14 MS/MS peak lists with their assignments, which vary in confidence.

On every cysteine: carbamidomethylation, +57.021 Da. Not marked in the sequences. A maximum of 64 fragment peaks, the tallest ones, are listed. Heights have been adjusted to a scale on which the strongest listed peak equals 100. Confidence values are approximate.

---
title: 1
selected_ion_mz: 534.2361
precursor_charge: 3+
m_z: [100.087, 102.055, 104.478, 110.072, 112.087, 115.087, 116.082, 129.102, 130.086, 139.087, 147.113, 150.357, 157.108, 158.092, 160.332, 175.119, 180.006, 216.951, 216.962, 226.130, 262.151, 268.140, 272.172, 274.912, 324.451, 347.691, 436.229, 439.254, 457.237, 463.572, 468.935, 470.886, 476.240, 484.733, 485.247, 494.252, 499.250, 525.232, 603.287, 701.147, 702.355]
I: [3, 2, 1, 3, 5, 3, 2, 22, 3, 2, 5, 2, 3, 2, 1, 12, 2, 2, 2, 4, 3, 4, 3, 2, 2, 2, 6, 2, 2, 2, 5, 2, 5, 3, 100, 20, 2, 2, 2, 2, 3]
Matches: no reliable match
Observed mass: 1599.686 Da

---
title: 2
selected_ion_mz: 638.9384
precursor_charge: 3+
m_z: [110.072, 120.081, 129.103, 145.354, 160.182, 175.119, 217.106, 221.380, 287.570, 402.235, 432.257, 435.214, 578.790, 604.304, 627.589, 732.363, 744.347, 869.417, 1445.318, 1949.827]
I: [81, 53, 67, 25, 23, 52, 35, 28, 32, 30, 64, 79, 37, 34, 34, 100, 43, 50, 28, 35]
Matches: no confident match
Observed mass: 1913.793 Da

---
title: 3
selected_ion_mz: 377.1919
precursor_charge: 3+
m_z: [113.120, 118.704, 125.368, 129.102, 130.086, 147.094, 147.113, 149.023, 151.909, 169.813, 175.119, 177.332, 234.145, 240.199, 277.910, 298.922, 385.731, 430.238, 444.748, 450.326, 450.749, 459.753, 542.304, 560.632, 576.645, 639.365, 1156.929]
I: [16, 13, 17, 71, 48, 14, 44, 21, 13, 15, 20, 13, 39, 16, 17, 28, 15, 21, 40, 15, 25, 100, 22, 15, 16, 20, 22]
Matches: no confident match
Observed mass: 1128.554 Da

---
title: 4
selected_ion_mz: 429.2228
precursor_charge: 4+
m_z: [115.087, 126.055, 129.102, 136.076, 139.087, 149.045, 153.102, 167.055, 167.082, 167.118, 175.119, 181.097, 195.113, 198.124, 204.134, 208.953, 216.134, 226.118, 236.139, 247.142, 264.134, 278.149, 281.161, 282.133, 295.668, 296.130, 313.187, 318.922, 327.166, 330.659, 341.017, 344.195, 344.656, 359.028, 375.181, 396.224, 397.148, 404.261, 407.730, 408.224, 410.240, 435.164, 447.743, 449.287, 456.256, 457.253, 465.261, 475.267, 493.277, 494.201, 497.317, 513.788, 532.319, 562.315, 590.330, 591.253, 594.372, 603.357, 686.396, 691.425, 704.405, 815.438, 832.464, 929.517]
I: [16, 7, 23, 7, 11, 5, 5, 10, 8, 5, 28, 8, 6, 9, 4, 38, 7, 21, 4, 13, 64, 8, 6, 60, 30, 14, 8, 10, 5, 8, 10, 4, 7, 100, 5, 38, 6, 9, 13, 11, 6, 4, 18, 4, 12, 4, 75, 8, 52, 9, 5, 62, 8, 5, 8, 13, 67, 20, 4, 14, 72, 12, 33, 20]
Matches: {"SKT(ph)PPPPPQTAQTKR": "uncertain, 60%", "S(ph)KTPPPPPQTAQTKR": "uncertain, 40%"}
From protein: Adenomatous polyposis coli protein (APC, P25054) | Observed mass: 1712.862 Da
Ions assigned (first sequence): 167.118 int PP-CO, 175.119 y1, 195.113 int PP, 198.124 b2-H2O, 216.134 b2, 226.118 int PQ, 247.142 b5-H3PO4²⁺, 295.668 b6-H3PO4²⁺, 296.130 b5²⁺, 327.166 int PQT, 344.195 b7-H3PO4²⁺, 344.656 b6²⁺, 396.224 b4-H3PO4, 397.148 b3, 404.261 y3, 407.730 y7-H2O²⁺, 408.224 y7-NH3²⁺, 456.256 y8-H2O²⁺, 465.261 y8²⁺, 493.277 b5-H3PO4, 494.201 b4, 513.788 y9²⁺, 532.319 y4, 562.315 y10²⁺, 590.330 b6-H3PO4, 591.253 b5, 603.357 y5, 686.396 y6-H2O, 704.405 y6, 815.438 y7-NH3, 832.464 y7, 929.517 y8

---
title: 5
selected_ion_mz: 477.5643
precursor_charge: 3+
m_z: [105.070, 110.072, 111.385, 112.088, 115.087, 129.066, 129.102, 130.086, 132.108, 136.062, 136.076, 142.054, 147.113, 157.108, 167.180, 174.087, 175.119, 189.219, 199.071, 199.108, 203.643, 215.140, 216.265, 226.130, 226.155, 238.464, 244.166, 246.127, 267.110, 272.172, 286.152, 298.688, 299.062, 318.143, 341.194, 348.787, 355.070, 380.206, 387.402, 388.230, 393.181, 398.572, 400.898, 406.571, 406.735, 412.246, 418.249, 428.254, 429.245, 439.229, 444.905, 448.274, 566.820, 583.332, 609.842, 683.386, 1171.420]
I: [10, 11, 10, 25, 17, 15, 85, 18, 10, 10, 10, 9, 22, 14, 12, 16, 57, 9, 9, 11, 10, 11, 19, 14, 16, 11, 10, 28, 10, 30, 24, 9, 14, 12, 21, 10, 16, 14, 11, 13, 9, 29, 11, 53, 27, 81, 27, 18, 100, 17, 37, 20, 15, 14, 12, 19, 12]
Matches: unidentified
Observed mass: 1429.671 Da

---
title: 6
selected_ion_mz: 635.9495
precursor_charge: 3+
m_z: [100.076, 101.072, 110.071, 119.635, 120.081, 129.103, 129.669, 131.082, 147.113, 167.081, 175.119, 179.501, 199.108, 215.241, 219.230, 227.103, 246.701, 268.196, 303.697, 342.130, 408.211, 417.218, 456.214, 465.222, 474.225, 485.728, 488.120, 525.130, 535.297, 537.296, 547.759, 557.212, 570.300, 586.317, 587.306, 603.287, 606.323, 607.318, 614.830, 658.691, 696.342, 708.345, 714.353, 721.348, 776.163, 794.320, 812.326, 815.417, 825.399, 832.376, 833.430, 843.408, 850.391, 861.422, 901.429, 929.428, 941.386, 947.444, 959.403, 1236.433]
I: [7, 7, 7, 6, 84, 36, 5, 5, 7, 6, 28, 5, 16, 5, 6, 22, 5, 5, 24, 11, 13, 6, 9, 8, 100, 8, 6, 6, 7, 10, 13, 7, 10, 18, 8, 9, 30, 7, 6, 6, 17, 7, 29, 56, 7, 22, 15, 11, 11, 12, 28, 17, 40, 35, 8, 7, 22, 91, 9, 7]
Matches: {"ASSRVS(ph)GSFPEDSSKER": "uncertain, 50%", "ASS(ph)RVSGSFPEDSSKER": "outside chance, 35%", "AS(ph)SRVSGSFPEDSSKER": "outside chance, 10%"}
From protein: Syntaxin-7 (STX7, O15400) | Observed mass: 1904.827 Da
Ions assigned (first sequence): 120.081 immonium F, 131.082 a2, 175.119 y1, 199.108 int PE-CO, 227.103 int PE, 342.130 int PED, 465.222 y8-H2O²⁺, 474.225 y8²⁺, 547.759 y9²⁺, 570.300 b6-H3PO4, 603.287 p-H3PO4³⁺, 606.323 y5, 607.318 y5 13C, 714.353 b8-H3PO4, 721.348 y6, 794.320 b8-H2O, 812.326 b8, 825.399 y15-H3PO4²⁺, 832.376 y7-H2O, 850.391 y7, 861.422 b9-H3PO4, 929.428 y8-H2O, 941.386 b9-H2O, 947.444 y8, 959.403 b9

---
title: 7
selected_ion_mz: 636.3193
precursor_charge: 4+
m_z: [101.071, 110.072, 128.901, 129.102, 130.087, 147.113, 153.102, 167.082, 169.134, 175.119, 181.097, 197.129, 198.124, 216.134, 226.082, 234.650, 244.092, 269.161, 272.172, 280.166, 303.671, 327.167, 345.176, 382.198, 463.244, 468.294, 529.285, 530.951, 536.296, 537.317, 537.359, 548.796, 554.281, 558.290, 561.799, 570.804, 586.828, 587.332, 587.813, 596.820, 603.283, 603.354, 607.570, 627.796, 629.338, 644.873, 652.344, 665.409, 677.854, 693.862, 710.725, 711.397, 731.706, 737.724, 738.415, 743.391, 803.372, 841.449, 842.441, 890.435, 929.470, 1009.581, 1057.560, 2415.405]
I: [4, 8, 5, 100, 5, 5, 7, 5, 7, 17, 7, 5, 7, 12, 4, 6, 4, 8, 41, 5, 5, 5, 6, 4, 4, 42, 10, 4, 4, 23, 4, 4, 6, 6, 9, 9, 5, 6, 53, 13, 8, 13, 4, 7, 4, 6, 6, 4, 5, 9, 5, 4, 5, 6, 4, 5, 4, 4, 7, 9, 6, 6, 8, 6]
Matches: unknown
Observed mass: 2541.248 Da

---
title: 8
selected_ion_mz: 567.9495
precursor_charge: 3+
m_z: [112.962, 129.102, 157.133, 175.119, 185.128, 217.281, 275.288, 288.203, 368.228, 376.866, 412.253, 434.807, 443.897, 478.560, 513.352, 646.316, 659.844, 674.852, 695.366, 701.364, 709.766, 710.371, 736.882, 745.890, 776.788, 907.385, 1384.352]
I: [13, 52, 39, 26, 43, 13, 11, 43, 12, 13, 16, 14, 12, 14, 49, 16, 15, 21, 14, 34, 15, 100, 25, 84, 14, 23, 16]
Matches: {"IAAS(ph)SSFRSSDKPIR": "outside chance, 35%", "IAASS(ph)SFRSSDKPIR": "outside chance, 35%", "IAASSS(ph)FRSSDKPIR": "outside chance, 10%", "IAASSSFRS(ph)SDKPIR": "outside chance, 10%"}
From protein: Endophilin-A2 (SH3GL1, Q99961) | Observed mass: 1700.827 Da
Ions assigned (first sequence): 157.133 a2, 175.119 y1, 185.128 b2, 288.203 y2, 368.228 y3-NH3, 513.352 y4, 646.316 b7-H3PO4, 674.852 y12-H3PO4²⁺, 710.371 y13-H3PO4²⁺, 745.890 y14-H3PO4²⁺

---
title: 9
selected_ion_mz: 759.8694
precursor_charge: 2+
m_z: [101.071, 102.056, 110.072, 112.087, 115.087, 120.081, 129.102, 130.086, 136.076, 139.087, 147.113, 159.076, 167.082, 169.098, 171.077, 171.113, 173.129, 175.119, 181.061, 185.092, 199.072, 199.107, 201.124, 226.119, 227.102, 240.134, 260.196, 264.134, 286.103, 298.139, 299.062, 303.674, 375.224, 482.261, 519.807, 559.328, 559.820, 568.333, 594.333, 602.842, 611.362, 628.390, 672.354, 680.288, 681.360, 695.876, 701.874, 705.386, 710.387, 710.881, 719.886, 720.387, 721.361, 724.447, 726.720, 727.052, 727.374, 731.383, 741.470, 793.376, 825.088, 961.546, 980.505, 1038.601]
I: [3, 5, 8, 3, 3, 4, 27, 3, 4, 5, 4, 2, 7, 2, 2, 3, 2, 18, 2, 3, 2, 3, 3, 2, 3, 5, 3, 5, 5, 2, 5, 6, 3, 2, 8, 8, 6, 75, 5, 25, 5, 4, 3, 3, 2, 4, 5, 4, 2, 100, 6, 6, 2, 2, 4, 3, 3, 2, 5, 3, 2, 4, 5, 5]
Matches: {"SES(ph)PPAELPSLRR": "probable, 95%"}
Backbone bonds with an ion: 5 of 12 | From protein: E3 ubiquitin-protein ligase TRIP12 (TRIP12, Q14669) | Observed mass: 1517.724 Da
Ions assigned: 102.056 immonium E, 112.087 immonium R-NH3, 167.082 int PS-H2O, 169.098 int PA, 173.129 int SL-CO, 175.119 y1, 185.092 int PS, 199.072 b2-H2O, 201.124 int SL, 286.103 b3-H3PO4, 298.139 int PAE, 519.807 y9²⁺, 559.328 y10-H2O²⁺, 559.820 y10-NH3²⁺, 568.333 y10²⁺, 602.842 y11-H3PO4²⁺, 611.362 y5-NH3, 628.390 y5, 680.288 b7-H3PO4, 710.881 p-H3PO4²⁺, 724.447 y6-NH3, 741.470 y6, 793.376 b8-H3PO4, 1038.601 y9

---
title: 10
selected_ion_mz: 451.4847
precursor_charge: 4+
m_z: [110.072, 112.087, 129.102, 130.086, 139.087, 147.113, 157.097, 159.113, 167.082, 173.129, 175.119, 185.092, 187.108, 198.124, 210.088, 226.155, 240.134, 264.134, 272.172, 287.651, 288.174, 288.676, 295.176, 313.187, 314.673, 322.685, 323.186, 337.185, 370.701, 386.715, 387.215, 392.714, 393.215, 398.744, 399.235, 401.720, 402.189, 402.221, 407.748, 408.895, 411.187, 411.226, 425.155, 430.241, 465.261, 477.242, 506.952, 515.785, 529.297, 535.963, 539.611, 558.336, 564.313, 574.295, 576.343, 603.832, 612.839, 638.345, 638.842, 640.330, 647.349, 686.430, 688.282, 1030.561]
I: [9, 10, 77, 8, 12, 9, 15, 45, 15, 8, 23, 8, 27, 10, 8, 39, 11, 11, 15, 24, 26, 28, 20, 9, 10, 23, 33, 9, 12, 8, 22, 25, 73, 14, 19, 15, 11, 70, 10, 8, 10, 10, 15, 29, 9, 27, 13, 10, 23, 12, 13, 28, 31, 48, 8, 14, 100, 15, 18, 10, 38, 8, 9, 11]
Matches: {"VSPKS(ph)PPTDQKKGTPR": "probable, 95%"}
Backbone bonds with an ion: 11 of 15 | From protein: Uncharacterized protein KIAA1671 (KIAA1671, Q9BY89) | Observed mass: 1801.910 Da
Ions assigned: 112.087 immonium R-NH3, 159.113 a2, 175.119 y1, 187.108 b2, 272.172 y2, 295.176 int SPK-H2O, 313.187 int SPK, 398.744 y7-H2O²⁺, 399.235 y7-NH3²⁺, 407.748 y7²⁺, 408.895 y11³⁺, 411.187 int PPTD, 430.241 y4, 465.261 y8²⁺, 515.785 y9²⁺, 539.611 y14³⁺, 558.336 y5, 564.313 y10²⁺, 603.832 y11-H2O²⁺, 612.839 y11²⁺, 647.349 y12-H3PO4²⁺, 686.430 y6, 1030.561 y9

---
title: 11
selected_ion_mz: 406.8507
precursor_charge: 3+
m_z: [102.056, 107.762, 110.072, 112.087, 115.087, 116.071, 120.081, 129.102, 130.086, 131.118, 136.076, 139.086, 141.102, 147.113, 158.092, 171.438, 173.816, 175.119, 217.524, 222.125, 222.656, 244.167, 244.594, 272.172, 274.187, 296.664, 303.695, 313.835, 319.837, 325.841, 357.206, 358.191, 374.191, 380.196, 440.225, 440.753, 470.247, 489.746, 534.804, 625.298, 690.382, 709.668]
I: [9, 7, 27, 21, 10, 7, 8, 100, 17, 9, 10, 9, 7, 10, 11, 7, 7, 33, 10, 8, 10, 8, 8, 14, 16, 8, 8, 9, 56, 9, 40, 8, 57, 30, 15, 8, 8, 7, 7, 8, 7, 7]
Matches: not identified
Observed mass: 1217.530 Da

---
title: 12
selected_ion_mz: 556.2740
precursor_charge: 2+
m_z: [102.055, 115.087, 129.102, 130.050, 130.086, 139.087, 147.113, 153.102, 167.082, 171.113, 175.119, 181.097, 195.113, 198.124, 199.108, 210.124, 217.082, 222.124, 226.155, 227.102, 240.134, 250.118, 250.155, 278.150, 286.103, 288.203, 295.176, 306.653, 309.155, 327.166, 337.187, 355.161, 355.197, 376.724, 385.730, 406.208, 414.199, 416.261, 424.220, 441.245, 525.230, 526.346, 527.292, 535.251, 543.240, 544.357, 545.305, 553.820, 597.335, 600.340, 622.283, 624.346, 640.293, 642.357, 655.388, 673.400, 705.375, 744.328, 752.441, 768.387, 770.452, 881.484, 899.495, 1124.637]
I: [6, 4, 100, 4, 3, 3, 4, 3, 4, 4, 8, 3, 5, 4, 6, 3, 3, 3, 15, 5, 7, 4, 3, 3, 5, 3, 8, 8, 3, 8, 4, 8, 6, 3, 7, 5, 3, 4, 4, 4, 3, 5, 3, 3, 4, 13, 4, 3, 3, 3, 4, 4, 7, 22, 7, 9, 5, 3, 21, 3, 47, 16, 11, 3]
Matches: no peptide assigned
Observed mass: 1110.533 Da

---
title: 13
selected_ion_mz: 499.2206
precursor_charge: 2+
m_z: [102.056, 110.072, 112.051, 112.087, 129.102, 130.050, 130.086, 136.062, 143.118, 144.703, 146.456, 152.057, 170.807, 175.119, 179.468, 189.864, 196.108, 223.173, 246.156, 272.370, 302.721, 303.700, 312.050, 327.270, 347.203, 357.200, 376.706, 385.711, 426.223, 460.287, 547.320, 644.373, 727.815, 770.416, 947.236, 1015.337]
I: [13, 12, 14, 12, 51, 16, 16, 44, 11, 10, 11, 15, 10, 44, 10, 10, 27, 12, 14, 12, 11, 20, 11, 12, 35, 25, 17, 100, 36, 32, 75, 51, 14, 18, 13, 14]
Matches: no peptide assigned
Observed mass: 996.427 Da

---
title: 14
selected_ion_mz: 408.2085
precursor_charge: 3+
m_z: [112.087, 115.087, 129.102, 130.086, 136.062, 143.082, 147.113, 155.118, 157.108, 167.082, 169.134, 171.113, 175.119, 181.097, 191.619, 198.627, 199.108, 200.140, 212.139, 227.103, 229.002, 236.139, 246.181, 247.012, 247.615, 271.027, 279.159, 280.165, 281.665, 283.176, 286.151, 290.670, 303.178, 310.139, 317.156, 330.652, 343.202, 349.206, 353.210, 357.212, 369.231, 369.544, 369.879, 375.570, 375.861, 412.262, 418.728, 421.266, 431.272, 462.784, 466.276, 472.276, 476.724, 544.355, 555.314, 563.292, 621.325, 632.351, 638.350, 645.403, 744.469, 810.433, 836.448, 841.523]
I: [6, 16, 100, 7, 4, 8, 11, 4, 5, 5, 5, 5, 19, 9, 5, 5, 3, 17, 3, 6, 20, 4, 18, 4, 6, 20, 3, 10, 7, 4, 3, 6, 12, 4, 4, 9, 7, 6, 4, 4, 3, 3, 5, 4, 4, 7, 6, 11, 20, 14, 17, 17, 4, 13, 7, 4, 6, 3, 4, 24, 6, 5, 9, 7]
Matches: unidentified
Observed mass: 1221.604 Da

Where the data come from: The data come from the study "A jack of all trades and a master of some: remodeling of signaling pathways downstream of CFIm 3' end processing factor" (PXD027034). Biological source: Homo sapiens. For these measurements the instrument was Q Exactive HF.